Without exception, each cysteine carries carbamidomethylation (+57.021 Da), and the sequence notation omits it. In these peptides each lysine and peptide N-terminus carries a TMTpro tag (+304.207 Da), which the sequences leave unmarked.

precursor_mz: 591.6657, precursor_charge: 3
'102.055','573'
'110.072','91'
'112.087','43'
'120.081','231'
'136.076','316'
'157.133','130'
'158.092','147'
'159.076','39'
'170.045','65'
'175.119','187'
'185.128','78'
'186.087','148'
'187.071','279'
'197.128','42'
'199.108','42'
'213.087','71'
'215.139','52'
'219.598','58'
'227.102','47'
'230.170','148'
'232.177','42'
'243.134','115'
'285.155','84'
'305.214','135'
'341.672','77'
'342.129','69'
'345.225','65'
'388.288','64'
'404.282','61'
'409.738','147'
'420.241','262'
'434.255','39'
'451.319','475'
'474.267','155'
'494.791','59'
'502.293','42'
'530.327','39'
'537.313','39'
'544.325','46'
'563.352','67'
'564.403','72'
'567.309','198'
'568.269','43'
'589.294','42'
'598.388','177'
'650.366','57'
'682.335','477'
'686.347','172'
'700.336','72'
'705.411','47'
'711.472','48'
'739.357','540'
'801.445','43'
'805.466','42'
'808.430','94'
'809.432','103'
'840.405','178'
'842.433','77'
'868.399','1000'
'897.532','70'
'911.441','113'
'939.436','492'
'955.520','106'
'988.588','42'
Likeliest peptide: REIDIGVPDEIGR (90%)
Elemental formula: C70[13C]7H130N20[15N]2O25
Intensity explained: 22%
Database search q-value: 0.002
Measured neutral mass: 1771.975 Da
Specificity: one end was not made by the enzyme
Stretches of unproven order: R1-D4, I11-G12
Peak labels:
'102.055','573' immonium E
'110.072','91' ?
'112.087','43' immonium R-NH3
'120.081','231' ?
'136.076','316' ?
'157.133','130' ?
'158.092','147' y(1)-NH3
'159.076','39' ?
'170.045','65' ?
'175.119','187' y(1)
'185.128','78' ?
'186.087','148' ?
'187.071','279' ?
'197.128','42' ?
'199.108','42' ?
'213.087','71' ?
'215.139','52' ?
'219.598','58' ?
'227.102','47' ?
'230.170','148' ?
'232.177','42' ?
'243.134','115' ?
'285.155','84' ?
'305.214','135' whole tag
'341.672','77' ?
'342.129','69' ?
'345.225','65' y(3)
'388.288','64' ?
'404.282','61' ?
'409.738','147' b(4)^2
'420.241','262' ?
'434.255','39' ?
'451.319','475' ?
'474.267','155' y(4)
'494.791','59' b(6)^2
'502.293','42' ?
'530.327','39' ?
'537.313','39' ?
'544.325','46' b(7)^2
'563.352','67' ?
'564.403','72' ?
'567.309','198' ?
'568.269','43' ?
'589.294','42' y(5)
'598.388','177' ?
'650.366','57' b(9)^2
'682.335','477' ?
'686.347','172' y(6)
'700.336','72' ?
'705.411','47' ?
'711.472','48' ?
'739.357','540' ?
'801.445','43' b(4)-NH3
'805.466','42' ?
'808.430','94' ?
'809.432','103' ?
'840.405','178' ?
'842.433','77' y(8)
'868.399','1000' ?
'897.532','70' ?
'911.441','113' ?
'939.436','492' ?
'955.520','106' y(9)
'988.588','42' ?

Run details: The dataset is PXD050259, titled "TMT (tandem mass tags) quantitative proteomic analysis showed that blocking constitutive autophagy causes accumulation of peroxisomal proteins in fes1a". The sample material stems from Arabidopsis thaliana. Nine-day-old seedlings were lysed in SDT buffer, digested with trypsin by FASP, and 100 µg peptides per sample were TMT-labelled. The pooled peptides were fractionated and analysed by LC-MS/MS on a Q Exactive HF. Recorded for this sample: material: seedlings; medium: MS solid medium. Protease used: trypsin. The fragmentation method was HCD, and the measurements were made on Q Exactive HF.